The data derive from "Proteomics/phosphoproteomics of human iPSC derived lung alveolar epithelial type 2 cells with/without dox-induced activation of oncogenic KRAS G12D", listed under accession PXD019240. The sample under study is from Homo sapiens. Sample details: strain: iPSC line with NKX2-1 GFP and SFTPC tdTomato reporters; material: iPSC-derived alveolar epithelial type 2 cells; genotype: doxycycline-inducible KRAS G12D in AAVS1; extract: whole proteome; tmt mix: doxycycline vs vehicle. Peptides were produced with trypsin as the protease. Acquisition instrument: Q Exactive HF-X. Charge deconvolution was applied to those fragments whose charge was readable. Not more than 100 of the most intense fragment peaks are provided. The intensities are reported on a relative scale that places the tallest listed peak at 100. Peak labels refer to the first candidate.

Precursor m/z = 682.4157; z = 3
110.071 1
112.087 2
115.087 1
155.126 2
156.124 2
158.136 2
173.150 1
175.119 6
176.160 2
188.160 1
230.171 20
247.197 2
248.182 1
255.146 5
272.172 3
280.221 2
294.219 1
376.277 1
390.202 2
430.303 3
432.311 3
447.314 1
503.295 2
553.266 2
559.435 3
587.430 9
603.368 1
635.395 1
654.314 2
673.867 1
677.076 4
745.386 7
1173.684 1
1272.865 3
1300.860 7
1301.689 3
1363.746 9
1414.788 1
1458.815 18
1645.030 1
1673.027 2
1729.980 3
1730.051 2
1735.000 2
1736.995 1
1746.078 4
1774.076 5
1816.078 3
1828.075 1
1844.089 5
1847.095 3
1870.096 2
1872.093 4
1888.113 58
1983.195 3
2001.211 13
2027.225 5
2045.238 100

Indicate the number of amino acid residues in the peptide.
A total of 13 residues.

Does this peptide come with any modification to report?
Yes. Modification(s): a TMT 6/10/11-plex tag on the N-terminus, a TMT 6/10/11-plex tag on K1 and a TMT 6/10/11-plex tag on K6.

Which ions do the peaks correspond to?
175.12 [y1] | 272.17 [y2] | 745.39 [y7] | 1173.68 [y9] | 1458.82 [y12] | 587.43 [b1] | 294.22 [b1++] | 1300.86 [b6] | 1673.03 [b10] | 1774.08 [b11] | 255.15 [y2-NH3] | 559.44 [a1] | 1272.87 [a6] | 1645.03 [a10] | 1746.08 [a11] | 2045.24 [precursor] | 112.09 [imm. R-NH3] | 230.17 [tag ion]

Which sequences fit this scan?
  (+229.16)-K(+229.16)PTSAK(+229.16)PSSTTPR: 99%

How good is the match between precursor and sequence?
We calculate m/z 682.4156, so the error is +0.2 ppm.